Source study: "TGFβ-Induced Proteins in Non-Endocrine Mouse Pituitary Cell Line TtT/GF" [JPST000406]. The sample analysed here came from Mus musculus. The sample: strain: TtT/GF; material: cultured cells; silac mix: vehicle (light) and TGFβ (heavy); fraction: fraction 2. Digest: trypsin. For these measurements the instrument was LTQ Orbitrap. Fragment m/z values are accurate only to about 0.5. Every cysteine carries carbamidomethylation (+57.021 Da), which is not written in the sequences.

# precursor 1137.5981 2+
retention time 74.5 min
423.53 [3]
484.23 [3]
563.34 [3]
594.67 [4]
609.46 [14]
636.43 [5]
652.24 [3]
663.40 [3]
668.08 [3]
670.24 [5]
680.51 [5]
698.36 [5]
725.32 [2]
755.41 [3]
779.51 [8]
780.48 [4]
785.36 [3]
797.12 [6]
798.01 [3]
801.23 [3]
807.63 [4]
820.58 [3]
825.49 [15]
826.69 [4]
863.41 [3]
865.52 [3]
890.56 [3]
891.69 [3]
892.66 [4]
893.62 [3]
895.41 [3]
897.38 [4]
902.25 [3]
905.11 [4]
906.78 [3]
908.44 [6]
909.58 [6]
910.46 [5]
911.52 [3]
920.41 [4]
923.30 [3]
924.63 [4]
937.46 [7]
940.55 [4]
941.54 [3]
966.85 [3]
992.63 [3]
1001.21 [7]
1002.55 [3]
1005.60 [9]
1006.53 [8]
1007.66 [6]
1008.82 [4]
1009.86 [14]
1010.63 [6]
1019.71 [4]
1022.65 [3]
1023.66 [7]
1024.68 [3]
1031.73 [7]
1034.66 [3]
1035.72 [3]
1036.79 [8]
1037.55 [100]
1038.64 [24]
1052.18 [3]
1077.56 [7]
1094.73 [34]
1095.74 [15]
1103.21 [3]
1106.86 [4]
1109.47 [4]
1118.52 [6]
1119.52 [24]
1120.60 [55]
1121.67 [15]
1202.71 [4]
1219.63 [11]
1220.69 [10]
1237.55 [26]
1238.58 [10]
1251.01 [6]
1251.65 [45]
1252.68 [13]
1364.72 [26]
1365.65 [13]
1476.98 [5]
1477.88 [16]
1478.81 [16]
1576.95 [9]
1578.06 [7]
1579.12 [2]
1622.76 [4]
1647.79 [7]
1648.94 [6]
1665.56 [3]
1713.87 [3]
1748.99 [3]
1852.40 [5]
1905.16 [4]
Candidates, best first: {"LVGQGATAVLLDVPDSEGEAQAK(+6.02)": "99%"}
Modifications: a heavy SILAC label on K23 | Chemical formula: C91[13C]6H162N26O36 | Theoretical neutral mass: 2273.1846 Da | Precursor mass error: -1.3 ppm | Intensity explained: 55% | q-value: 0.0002 | Measured neutral mass: 2273.182 Da | Stretches of unproven order: L1-V2, G3-A6, T7-A8, D12-V13, S16-K23
Matched peaks: 825.49 (y8); 940.55 (y9); 1037.55 (y10); 1251.65 (y12); 1364.72 (y13); 1477.88 (y14); 1576.95 (y15); 1748.99 (y17); 1031.73 (y21^2); 698.36 (b8); 1023.66 (b11); 1118.52 (y11-H2O); 1119.52 (y11-NH3); 680.51 (b8-H2O); 779.51 (b9-H2O); 892.66 (b10-H2O); 1005.60 (b11-H2O); 1120.60 (b12-H2O); 1219.63 (b13-H2O); 609.46 (b7-H2O or y6); 941.54 (y9 13C); 1024.68 (b11 13C); 1038.64 (y10 13C); 1220.69 (b13-H2O 13C); 1252.68 (y12 13C); 1365.65 (y13 13C); 1478.81 (y14 13C); 1578.06 (y15 13C)